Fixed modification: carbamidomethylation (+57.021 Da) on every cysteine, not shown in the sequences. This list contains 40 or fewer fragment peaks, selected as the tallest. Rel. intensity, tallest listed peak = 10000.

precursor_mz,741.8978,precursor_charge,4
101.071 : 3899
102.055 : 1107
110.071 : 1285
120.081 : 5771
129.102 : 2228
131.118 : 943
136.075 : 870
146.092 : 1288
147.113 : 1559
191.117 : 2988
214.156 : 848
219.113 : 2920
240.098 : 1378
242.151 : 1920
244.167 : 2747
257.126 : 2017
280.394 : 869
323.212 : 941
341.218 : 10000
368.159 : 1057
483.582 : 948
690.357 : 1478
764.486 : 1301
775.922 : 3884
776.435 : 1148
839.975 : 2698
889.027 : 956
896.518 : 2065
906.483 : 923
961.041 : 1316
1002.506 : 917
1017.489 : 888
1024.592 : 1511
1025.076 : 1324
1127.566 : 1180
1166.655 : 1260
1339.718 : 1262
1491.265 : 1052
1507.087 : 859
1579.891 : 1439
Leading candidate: FANSLVGVQQQLQAFNTYRTVEKPPK selected as M+1 [toss-up]
Measured neutral mass: 2963.562 Da (M+1 peak)
Ion assignments:
101.071 : 3899 (immonium Q)
102.055 : 1107 (immonium E)
110.071 : 1285 (?)
120.081 : 5771 (immonium F)
129.102 : 2228 (y1-H2O)
131.118 : 943 (?)
136.075 : 870 (immonium Y)
146.092 : 1288 (?)
147.113 : 1559 (y1)
191.117 : 2988 (a2)
214.156 : 848 (int(QL-CO))
219.113 : 2920 (b2)
240.098 : 1378 (?)
242.151 : 1920 (int(QL))
244.167 : 2747 (y2)
257.126 : 2017 (int(QQ))
280.394 : 869 (?)
323.212 : 941 (?)
341.218 : 10000 (y3)
368.159 : 1057 (?)
483.582 : 948 (?)
690.357 : 1478 (?)
764.486 : 1301 (?)
775.922 : 3884 (y13^2)
776.435 : 1148 (?)
839.975 : 2698 (?)
889.027 : 956 (?)
896.518 : 2065 (?)
906.483 : 923 (?)
961.041 : 1316 (?)
1002.506 : 917 (?)
1017.489 : 888 (?)
1024.592 : 1511 (?)
1025.076 : 1324 (?)
1127.566 : 1180 (?)
1166.655 : 1260 (?)
1339.718 : 1262 (?)
1491.265 : 1052 (?)
1507.087 : 859 (?)
1579.891 : 1439 (?)

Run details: Organism(s): Homo sapiens. Proteolytic enzyme: trypsin. Fragmentation method: HCD.